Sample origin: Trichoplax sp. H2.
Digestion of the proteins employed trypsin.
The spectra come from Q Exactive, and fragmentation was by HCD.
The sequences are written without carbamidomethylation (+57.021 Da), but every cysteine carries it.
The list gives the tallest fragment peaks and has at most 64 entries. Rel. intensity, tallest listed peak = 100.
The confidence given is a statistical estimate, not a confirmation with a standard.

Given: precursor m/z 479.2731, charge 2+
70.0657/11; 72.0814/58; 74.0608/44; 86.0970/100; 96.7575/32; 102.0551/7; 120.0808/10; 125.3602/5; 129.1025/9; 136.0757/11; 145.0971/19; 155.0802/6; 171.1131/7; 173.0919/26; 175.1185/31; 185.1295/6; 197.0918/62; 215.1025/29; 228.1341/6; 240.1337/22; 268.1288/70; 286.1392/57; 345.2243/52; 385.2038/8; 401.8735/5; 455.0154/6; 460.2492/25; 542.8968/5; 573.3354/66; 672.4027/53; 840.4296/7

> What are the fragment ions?
72.08 is immonium V; 74.06 is immonium T; 86.10 is immonium L/I; 145.10 is internal TA-CO; 155.08 is internal TA-H2O; 171.11 is internal AV; 173.09 is internal TA; 175.12 is y1; 197.09 is b2-H2O; 215.10 is b2; 268.13 is b3-H2O; 286.14 is b3; 345.22 is y3; 385.20 is b4; 460.25 is y4; 573.34 is y5; 672.40 is y6

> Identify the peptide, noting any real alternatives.
(ac)-ATAVIDGIR (confident, 99%)